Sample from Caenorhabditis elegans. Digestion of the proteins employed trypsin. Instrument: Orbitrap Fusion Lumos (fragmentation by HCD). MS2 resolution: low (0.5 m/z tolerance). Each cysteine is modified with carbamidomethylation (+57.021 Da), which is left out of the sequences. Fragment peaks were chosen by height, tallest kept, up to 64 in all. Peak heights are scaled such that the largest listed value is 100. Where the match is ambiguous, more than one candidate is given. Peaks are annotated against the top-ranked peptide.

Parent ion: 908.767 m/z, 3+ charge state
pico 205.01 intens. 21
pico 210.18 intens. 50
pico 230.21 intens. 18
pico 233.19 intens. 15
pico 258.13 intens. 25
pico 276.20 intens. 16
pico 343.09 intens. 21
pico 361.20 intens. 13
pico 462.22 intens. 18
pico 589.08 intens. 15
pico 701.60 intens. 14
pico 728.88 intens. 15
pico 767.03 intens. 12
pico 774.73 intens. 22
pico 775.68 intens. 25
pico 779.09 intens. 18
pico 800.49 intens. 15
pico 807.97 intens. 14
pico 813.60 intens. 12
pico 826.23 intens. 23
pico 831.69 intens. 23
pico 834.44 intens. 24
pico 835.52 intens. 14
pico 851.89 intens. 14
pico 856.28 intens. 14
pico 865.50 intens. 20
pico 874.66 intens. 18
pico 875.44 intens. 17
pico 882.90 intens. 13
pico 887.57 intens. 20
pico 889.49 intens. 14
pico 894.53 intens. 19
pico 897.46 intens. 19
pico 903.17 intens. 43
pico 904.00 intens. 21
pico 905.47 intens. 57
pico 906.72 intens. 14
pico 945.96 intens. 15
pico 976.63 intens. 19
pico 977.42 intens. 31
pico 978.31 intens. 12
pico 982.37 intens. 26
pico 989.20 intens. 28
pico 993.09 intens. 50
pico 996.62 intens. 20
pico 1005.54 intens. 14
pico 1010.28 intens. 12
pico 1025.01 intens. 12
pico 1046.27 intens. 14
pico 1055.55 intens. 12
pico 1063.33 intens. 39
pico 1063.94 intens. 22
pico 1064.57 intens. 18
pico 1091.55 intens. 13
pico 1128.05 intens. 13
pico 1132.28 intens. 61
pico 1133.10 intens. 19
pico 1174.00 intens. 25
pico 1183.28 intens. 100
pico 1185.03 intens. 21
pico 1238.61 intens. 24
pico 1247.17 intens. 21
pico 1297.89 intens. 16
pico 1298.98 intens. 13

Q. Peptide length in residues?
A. A total of 25 residues.

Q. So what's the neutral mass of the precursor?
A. It is 2723.279 Da, since (m/z − 1.00728) × 3 gives that value.

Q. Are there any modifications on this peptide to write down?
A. None.

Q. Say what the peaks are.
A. y2 +EK (276.20), y7 (834.44), y8 +A (905.47), y9 +A (976.63), y16^2+ (874.66), y19^2+ +DLD (1046.27), y21^2+ +GD (1132.28), b2 +MT (233.19), b3 +Q (361.20), b4 +T (462.22), b9 (977.42), b18^2+ (945.96), b19^2+ +T (996.62), y2-H2O (258.13), b3-H2O (343.09), a2 (205.01), y11^2+ or b11^2+ (589.08), b15^2+ or y23^3+ (831.69), y7 13C (835.52), b9 13C (978.31)

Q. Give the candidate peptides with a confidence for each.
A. MTQTGDDLDKAQEDLSAATSKLEEK, probability 99%

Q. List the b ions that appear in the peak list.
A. b2, b3, b4, b9, b18 and b19.

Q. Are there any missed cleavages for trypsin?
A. 2 found, after K10 and K21.

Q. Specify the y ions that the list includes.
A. y2, y7, y8, y9, y16, y19 and y21.